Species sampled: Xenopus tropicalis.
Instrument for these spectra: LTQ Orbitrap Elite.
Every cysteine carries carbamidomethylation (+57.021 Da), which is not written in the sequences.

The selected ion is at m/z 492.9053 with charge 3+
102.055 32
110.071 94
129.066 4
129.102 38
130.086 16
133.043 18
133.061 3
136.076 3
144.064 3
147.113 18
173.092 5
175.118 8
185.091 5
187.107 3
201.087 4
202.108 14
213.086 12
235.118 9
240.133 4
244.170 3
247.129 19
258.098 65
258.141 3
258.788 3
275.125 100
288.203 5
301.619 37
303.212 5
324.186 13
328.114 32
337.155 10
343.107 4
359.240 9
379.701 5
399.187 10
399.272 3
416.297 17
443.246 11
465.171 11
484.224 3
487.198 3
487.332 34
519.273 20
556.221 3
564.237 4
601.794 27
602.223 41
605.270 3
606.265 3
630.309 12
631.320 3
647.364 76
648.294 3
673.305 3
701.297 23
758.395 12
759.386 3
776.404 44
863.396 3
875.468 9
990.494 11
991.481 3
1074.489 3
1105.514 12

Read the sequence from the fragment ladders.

The precursor ion (m/z 492.9053, charge 3+) has a neutral mass of 1475.694 Da.

The y series goes from the C-terminus, and its starting value is water plus a proton (19.018):
y1 147.113: +128.095 = K
y2 303.212: +156.099 = R
y3 416.297: +113.085 = L/I
y4 487.332: +71.035 = A
y5 647.364: +160.032 = C(+57.02)
y6 776.404: +129.040 = E
y7 875.468: +99.064 = V
y8 990.494: +115.026 = D
y9 1105.514: +115.020 = D
MH+ minus the last y ion: 371.19 = unidentified residues

b ladder from the N-terminus, baseline proton = 1.007:
b2 275.125: +274.118 = a mass that would fit H + H
b4 487.198: +212.073 = perhaps D + P (order unknown)
b5 602.223: +115.025 = D
b6 701.297: +99.074 = V

The complement of y 1105.514 lies 97.07 from b 275.125: P

Combined: {274.118}PDDVECALRK. These steps give only the mass of each gap. L = Leu or Ile.

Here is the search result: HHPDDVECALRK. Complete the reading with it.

274.118 = HH (calculated 274.118)
Total: 1475.694 Da calculated, 1475.694 Da from the precursor.

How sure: 0.99
Fragment matches: b2 at 275.13; imm(H) at 110.07; y5 at 647.36; y6 at 776.40; b5 at 602.22; y1-H2O at 129.10; b5++ at 301.62; y4 at 487.33; imm(E) at 102.06; int PDD at 328.11; y10++ at 601.79; b6 at 701.30; a2 at 247.13; y1 at 147.11; imm(C(cam)) at 133.04; y3 at 416.30; y1-NH3 at 130.09; y5++ at 324.19; y9 at 1105.51; y6-H2O at 758.40; int PD at 213.09; y8 at 990.49; int HPDD at 465.17; y7 at 875.47; int HP at 235.12; y2 at 303.21; y6-H2O++ at 379.70; int PD-CO at 185.09; y8 M+1 at 991.48; y6-NH3 at 759.39; y3-NH3 at 399.27; int PDDVE at 556.22; y4++ at 244.17; a6 at 673.31; b4 at 487.20